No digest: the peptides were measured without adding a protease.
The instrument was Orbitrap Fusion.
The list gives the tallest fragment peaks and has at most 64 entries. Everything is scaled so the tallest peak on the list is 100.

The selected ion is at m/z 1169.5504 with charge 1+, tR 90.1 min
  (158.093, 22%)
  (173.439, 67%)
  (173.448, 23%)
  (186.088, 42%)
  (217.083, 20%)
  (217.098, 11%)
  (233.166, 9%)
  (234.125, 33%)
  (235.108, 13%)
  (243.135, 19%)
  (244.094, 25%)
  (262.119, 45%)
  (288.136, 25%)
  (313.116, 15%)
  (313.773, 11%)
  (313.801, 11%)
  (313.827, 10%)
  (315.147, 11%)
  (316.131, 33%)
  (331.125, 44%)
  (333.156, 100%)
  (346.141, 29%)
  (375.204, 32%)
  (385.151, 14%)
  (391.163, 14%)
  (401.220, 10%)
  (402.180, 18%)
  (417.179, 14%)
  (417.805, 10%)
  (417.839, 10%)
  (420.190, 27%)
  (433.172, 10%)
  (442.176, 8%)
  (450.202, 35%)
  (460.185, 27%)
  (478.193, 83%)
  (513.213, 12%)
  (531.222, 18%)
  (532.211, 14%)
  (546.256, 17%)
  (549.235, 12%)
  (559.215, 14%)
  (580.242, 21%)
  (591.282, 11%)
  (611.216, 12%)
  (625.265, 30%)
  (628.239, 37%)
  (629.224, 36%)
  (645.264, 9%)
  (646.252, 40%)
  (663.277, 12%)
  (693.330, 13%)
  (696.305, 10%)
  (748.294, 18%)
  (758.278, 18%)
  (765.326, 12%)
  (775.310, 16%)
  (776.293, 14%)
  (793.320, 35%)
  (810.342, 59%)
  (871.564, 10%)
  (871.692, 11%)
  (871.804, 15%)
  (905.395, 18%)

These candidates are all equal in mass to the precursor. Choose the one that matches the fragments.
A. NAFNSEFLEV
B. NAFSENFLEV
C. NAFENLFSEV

NAFSENFLEV, labeled B.

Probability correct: 99%
Explained peaks: 158.093 -> a2, 186.088 -> b2, 313.116 -> int SEN-H2O, 331.125 -> int SEN, 333.156 -> b3, 375.204 -> int NFL, 391.163 -> int ENF, 420.190 -> b4, 478.193 -> int FSEN, 531.222 -> b5-H2O, 532.211 -> b5-NH3, 549.235 -> b5, 645.264 -> b6-H2O, 646.252 -> b6-NH3, 663.277 -> b6, 793.320 -> b7-NH3, 810.342 -> b7